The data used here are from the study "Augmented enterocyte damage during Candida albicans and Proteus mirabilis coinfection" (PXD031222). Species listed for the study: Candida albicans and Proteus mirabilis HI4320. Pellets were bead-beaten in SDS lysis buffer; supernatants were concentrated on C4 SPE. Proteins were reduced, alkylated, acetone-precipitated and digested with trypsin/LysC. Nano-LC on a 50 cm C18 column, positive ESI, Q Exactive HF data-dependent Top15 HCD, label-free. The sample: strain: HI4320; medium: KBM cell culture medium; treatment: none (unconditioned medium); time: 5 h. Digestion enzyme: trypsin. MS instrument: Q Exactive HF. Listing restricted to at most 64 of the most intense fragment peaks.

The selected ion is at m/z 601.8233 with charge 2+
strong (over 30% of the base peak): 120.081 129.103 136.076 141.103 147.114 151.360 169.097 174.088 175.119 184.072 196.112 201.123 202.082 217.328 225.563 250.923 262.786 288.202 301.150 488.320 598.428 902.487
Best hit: NSVDDAISLIR 0.99
Molecular formula: C50H87N15O19; Calculated monoisotopic mass: 1201.6303 Da; Mass error: +1.5 ppm; Matched intensity: 47%; Cleavages seen: 5 of 10; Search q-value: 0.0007; Order not fixed by the main ion series: N1-S2, D4-I7, S8-L9
Ions assigned:
y1	175.12
y2	288.20
y4	488.32
y8	902.49
b2	202.08
b3	301.15
b2-H2O	184.07
a2	174.09
IS internal	201.12